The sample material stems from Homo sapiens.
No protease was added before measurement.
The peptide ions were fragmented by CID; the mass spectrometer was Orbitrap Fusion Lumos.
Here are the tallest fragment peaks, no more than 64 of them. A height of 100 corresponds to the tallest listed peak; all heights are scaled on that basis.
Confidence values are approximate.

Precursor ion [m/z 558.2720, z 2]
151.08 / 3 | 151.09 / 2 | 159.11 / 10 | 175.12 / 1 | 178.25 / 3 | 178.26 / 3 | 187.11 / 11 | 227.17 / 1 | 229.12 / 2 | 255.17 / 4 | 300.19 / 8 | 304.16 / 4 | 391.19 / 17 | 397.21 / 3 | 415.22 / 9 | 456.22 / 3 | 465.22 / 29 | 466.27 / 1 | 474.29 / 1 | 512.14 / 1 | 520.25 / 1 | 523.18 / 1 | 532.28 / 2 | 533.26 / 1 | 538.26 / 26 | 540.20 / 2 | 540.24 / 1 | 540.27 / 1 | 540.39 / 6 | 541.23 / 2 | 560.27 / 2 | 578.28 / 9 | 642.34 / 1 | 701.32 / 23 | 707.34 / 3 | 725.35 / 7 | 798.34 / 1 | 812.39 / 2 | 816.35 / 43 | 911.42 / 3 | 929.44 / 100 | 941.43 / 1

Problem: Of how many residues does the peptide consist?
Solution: Residues: 9.

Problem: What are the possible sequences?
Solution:
  SVLDYFSER - 99%

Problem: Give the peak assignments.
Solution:
a2 159.11
y1 175.12
b2 187.11
int LD 229.12
b3 300.19
y2 304.16
y3 391.19
b4-H2O 397.21
b4 415.22
y7-H2O(2+) 456.22
y7(2+) 465.22
y4-H2O 520.25
y4 538.26
b5-H2O 560.27
b5 578.28
y5 701.32
b6-H2O 707.34
b6 725.35
y6-H2O 798.34
b7 812.39
y6 816.35
y7-H2O 911.42
y7 929.44
b8 941.43

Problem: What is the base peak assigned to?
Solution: The identity of the m/z 929.44 peak is y7: the last 7 residues (LDYFSER), charge 1+.